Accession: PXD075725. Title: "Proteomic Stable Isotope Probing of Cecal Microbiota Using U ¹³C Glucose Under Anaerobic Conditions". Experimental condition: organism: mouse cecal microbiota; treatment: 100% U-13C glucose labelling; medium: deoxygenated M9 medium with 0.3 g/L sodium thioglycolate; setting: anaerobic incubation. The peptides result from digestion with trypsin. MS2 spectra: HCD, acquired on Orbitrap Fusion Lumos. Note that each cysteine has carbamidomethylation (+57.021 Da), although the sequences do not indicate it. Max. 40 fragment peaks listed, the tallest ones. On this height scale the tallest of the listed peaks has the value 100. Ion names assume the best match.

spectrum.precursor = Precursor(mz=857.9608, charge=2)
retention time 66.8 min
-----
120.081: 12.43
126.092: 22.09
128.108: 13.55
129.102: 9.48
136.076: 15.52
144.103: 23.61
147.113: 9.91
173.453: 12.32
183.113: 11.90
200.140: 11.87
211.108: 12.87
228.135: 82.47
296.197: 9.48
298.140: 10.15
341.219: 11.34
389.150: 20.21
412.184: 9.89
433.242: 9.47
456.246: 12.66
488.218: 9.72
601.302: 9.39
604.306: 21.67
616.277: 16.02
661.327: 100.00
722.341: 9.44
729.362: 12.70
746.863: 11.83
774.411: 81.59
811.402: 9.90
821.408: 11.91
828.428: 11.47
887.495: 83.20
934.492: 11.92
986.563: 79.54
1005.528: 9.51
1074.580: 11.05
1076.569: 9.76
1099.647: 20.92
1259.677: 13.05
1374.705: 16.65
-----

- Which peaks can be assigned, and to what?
  129.10 y1-H2O; 147.11 y1; 200.14 a2; 211.11 b2-NH3; 228.14 b2; 341.22 b3; 389.15 internal LDC; 433.24 y4; 456.25 b4; 488.22 internal DCIV; 604.31 y6; 616.28 b5; 661.33 y7; 729.36 b6; 774.41 y8; 811.40 b7-NH3; 828.43 b7; 887.50 y9; 986.56 y10; 1099.65 y11; 1259.68 y12; 1374.71 y13

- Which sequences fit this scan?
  {"LNLDCIVILGGNGTQK": "99%"}

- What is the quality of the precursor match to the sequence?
  The calculated value is m/z 857.9615, and the resulting error is -0.8 ppm.

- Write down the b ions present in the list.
  b2, b3, b4, b5, b6 and b7.

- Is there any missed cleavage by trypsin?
  The peptide contains none.

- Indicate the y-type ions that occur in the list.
  y1, y4, y6, y7, y8, y9, y10, y11, y12 and y13.